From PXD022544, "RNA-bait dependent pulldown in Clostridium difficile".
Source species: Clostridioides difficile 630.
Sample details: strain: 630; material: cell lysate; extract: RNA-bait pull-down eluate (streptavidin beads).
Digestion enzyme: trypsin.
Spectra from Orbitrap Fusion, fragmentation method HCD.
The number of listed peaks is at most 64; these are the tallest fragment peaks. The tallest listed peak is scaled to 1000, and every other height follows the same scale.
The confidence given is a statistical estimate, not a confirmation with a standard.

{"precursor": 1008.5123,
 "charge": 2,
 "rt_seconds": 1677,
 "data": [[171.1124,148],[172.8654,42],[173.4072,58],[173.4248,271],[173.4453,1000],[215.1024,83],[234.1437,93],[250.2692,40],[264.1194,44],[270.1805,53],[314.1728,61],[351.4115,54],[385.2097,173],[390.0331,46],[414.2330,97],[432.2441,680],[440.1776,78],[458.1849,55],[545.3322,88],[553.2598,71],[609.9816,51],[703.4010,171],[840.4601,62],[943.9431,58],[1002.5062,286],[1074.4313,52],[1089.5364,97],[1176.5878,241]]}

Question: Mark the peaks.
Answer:
ion	m/z
b2	171.11
int(VD)	215.10
y2	234.14
b3	270.18
int(VVD)	314.17
b4	385.21
y4-H2O	414.23
y4	432.24
int(DVEN)	458.18
y5	545.33
y7	703.40
y10	1002.51
y11	1089.54
y12	1176.59

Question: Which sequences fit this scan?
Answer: AVVDVENLSSPSDGTLPTSK - high, 99%

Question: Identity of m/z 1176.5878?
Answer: The ion observed at m/z 1176.5878 is y12. It represents the last 12 residues (SSPSDGTLPTSK), charge 1+.